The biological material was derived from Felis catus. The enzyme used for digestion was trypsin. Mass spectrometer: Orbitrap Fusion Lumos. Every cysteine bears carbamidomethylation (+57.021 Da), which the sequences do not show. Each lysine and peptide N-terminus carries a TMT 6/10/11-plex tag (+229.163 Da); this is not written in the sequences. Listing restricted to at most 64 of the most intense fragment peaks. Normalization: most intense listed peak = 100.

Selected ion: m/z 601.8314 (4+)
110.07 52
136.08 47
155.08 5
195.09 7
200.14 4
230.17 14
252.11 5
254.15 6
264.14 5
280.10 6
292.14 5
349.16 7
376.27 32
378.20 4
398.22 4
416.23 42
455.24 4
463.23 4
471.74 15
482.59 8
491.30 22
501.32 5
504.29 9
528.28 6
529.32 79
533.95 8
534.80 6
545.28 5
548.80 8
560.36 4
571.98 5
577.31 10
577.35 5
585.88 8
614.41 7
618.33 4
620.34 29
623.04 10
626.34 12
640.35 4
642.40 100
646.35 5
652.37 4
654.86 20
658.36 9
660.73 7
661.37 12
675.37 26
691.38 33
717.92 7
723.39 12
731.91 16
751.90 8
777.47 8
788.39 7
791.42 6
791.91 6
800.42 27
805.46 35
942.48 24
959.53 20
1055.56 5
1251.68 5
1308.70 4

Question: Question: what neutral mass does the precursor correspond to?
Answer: It comes to 2403.296 Da, via (m/z − 1.00728) × 4.

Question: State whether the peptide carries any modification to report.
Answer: No, none.

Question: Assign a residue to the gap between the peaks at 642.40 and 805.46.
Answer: Observed difference: 163.06. Matching residue: tyrosine (Y). Residue mass: 163.06.

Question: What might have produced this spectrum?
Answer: ADIIYPGHGPVIHNAEDK
Conf.: 99%

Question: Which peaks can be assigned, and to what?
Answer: 376.27 = y1, 491.30 = y2, 620.34 = y3, 691.38 = y4, 942.48 = y6, 471.74 = y6(2+), 1055.56 = y7, 528.28 = y7(2+), 1251.68 = y9, 626.34 = y9(2+), 1308.70 = y10, 654.86 = y10(2+), 723.39 = y11(2+), 482.59 = y11(3+), 751.90 = y12(2+), 800.42 = y13(2+), 533.95 = y13(3+), 416.23 = b2, 529.32 = b3, 642.40 = b4, 805.46 = b5, 959.53 = b7, 548.80 = b8(2+), 577.31 = b9(2+), 675.37 = b11(2+), 731.91 = b12(2+), 571.98 = b14(3+), 788.39 = y5-NH3, 463.23 = y6-NH3(2+), 646.35 = y10-NH3(2+), 791.42 = y13-H2O(2+), 791.91 = y13-NH3(2+), 501.32 = a3, 614.41 = a4, 777.47 = a5, 155.08 = int. PG, 195.09 = int. GH, 252.11 = int. HN, 254.15 = int. GPV, 292.14 = int. PGH, 349.16 = int. PGHG, 545.28 = int. PGHGPV, 110.07 = imm. H, 136.08 = imm. Y, 230.17 = intact tag

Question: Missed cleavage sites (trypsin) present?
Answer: Missed sites: 0.

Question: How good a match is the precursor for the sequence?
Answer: That is an error of +0.5 ppm, since the calculated m/z is 601.8311.

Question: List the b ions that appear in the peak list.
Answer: b2, b3, b4, b5, b7, b8, b9, b11, b12 and b14.